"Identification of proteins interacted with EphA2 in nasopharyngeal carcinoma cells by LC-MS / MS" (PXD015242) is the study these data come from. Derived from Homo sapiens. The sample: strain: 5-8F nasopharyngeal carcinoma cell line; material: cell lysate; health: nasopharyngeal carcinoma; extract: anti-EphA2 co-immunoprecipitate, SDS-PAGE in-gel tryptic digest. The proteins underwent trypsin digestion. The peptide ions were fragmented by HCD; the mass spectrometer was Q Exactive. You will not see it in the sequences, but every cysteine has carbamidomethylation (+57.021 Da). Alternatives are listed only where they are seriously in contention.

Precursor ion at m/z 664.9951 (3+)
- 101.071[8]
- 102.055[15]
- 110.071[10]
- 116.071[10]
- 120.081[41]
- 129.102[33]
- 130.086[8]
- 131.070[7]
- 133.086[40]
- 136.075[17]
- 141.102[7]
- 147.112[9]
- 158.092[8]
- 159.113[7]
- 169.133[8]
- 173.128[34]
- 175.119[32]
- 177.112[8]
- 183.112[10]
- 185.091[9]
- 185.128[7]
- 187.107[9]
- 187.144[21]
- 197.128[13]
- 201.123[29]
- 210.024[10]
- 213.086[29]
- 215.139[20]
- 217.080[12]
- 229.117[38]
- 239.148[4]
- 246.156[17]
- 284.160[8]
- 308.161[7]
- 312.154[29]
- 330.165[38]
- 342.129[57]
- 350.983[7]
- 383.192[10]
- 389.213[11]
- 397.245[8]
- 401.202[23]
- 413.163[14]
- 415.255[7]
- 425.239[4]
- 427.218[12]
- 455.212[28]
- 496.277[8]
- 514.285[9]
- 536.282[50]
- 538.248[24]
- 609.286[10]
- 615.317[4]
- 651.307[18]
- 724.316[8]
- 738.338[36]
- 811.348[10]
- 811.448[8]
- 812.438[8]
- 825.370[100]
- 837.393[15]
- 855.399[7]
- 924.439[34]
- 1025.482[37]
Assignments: y1 175.12 | y2 246.16 | y3 389.21 | y4 536.28 | y5 651.31 | y6 738.34 | y7 825.37 | y8 924.44 | y9 1025.48 | b2 229.12 | b3 330.17 | b5 514.29 | b8 855.40 | y1-NH3 158.09 | b3-H2O 312.15 | b4-H2O 425.24 | b5-H2O 496.28 | b8-H2O 837.39 | a2 201.12 | VS-CO internal 159.11 | PD-CO internal 185.09 | IA internal 185.13 | VS internal 187.11 | TI-CO internal 187.14 | TI-H2O internal 197.13 | PD internal 213.09 | TI internal 215.14 | DT internal 217.08 | PDE internal 342.13 | DTIA internal 401.20 | APDE internal 413.16 | PDEI internal 455.21 | immonium E 102.06 | immonium F 120.08
First choice: IDTIAPDEITVSSDFE[+14.0157]AR (prob. 0.90)
Modifications: methylation on E16 | Chemical formula: C86H137N21O33 | Calculated mass: 1991.9688 Da | Error: -2.7 ppm | Bonds covered: 13 of 17 | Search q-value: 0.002 | From protein: Ephrin type-A receptor 2 (EPHA2, P29317) | Residues: 142-159 | Neutral mass: 1991.963 Da | Order not fixed by the main ion series: I1-D2, I4-A5, P6-E8